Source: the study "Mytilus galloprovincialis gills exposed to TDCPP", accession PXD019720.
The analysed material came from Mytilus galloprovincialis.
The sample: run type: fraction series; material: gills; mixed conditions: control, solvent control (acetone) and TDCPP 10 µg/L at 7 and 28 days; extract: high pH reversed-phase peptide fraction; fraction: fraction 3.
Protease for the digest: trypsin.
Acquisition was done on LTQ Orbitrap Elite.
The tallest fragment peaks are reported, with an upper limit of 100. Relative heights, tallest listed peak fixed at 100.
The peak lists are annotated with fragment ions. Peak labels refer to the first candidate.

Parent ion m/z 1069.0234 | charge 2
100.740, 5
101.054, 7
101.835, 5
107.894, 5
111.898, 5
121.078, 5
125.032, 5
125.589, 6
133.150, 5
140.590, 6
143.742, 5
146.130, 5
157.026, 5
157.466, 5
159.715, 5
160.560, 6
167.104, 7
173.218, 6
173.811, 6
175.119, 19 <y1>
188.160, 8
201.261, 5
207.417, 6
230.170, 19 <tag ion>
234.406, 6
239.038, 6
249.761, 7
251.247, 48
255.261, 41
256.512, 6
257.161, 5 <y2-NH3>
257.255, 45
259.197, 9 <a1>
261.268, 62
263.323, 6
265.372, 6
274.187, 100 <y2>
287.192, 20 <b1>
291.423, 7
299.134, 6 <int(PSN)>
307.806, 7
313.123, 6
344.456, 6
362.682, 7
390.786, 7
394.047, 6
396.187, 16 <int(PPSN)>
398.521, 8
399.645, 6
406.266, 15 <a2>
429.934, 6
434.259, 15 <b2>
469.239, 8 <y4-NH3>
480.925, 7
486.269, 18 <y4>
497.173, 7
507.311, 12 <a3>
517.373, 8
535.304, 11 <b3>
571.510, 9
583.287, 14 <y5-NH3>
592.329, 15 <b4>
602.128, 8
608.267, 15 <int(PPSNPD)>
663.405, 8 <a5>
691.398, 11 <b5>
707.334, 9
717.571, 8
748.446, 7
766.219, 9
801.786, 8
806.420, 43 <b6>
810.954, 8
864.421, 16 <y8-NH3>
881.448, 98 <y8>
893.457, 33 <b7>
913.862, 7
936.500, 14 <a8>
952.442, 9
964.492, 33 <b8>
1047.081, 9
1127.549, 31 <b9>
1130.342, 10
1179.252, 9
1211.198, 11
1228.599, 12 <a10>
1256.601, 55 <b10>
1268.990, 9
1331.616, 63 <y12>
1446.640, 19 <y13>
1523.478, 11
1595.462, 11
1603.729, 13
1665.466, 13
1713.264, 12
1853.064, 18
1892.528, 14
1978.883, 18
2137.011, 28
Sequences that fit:
* [TMT6plex]-GFTGVDSAYEPPSNPDVR [confident]
Modified residues: a TMT 6/10/11-plex tag on the N-terminus | Chemical formula: C91[13C]4H142N23[15N]O32 | Theoretical neutral mass: 2136.0327 Da | Precursor error: -0.2 ppm | Bond coverage: 13 of 17 | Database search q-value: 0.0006 | Order not shown by the fragments: P11-N14, P15-D16